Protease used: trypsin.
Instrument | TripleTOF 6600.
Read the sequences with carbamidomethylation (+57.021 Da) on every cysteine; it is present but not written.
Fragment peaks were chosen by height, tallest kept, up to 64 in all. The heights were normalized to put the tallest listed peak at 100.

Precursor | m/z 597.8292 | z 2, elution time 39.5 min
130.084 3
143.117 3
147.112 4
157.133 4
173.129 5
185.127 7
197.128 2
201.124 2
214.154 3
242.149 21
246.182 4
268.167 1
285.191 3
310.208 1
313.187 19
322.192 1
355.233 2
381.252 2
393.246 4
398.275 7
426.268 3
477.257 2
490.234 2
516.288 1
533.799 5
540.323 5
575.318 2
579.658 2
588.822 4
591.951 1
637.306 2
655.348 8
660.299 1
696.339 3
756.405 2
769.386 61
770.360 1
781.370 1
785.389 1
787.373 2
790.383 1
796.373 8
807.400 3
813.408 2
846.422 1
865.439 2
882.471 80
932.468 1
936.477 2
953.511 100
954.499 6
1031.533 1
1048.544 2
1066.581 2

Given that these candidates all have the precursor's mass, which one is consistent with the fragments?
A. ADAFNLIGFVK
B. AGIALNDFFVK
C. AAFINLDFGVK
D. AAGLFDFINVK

B, that is, AGIALNDFFVK.

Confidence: 99%
Identified fragments: 147.112: y(1) | 246.182: y(2) | 393.246: y(3) | 769.386: y(6) | 882.471: y(7) | 953.511: y(8) | 477.257: y(8) 2+ | 1066.581: y(9) | 533.799: y(9) 2+ | 242.149: b(3) | 313.187: b(4) | 426.268: b(5) | 655.348: b(7) | 1048.544: b(10) | 130.084: y(1)-NH3 | 865.439: y(7)-NH3 | 936.477: y(8)-NH3 | 785.389: b(8)-NH3 | 214.154: a(3) | 285.191: a(4) | 398.275: a(5) | 588.822: parent-H2O 2+ | 157.133: internal IA-CO | 185.127: internal IA | 355.233: internal GIAL